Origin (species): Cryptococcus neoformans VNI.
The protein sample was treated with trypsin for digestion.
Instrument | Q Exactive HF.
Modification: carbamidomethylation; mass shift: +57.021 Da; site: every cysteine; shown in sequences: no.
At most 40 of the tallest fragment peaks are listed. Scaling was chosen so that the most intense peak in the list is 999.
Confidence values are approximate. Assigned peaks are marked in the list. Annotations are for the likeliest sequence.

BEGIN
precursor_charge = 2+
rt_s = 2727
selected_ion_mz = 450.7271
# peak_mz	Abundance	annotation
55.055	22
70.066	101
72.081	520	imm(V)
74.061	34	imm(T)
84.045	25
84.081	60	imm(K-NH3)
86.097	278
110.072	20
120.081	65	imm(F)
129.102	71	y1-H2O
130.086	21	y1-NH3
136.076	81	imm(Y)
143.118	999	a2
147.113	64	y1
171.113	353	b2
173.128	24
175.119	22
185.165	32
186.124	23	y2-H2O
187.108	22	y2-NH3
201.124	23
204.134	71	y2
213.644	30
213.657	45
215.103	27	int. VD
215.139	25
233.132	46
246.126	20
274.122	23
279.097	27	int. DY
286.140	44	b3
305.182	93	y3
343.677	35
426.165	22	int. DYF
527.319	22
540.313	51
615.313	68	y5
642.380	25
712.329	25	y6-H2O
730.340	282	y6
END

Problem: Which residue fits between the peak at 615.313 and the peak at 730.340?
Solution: The gap amounts to 115.027; the matching residue is aspartate (D) at residue mass 115.027.

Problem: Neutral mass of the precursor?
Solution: Multiplying (m/z − 1.00728) by 2 gives a neutral mass of 899.440 Da.

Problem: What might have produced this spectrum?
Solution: AVDYFTGK (0.99)

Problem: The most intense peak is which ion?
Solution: m/z 143.118 corresponds to a2, i.e. the first 2 residues (AV), charge 1+, minus CO.

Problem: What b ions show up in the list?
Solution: b2 and b3.